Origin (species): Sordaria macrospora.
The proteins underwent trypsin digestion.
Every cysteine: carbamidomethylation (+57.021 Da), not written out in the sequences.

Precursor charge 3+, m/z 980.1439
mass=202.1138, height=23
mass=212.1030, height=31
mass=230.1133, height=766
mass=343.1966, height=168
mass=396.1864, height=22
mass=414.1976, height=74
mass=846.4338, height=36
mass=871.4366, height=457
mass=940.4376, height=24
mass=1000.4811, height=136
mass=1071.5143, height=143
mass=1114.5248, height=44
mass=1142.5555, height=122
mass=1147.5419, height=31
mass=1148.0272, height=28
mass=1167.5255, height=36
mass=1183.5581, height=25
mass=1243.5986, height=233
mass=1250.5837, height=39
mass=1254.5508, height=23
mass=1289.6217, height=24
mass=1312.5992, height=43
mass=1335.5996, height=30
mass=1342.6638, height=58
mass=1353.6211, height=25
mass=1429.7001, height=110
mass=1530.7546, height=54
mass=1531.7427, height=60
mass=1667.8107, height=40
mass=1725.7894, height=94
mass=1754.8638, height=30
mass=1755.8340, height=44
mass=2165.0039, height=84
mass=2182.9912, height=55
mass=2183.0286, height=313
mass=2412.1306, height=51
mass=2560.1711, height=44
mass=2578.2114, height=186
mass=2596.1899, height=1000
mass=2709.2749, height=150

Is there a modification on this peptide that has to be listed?
No, none to report.

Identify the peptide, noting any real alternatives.
TQLPSTQPTTESHTSVTAAEPNQQTQR
Est. probability: 0.99
Next best: none close

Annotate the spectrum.
212.1030 = b2-H2O, 230.1133 = b2, 343.1966 = b3, 414.1976 = internal PSTQ, 871.4366 = y7, 1000.4811 = y8, 1071.5143 = y9, 1142.5555 = y10, 1147.5419 = y21-NH3^2, 1243.5986 = y11, 1289.6217 = y24-H2O^2, 1342.6638 = y12, 1429.7001 = y13, 1530.7546 = y14, 1667.8107 = y15, 1754.8638 = y16, 2165.0039 = b21, 2183.0286 = y20, 2412.1306 = y22, 2578.2114 = y24-H2O, 2596.1899 = y24, 2709.2749 = y25

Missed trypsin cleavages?
There are none.

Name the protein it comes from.
BTB domain-containing protein (SMACR_07310, A0A8S8ZHR1), residues 1369 to 1395.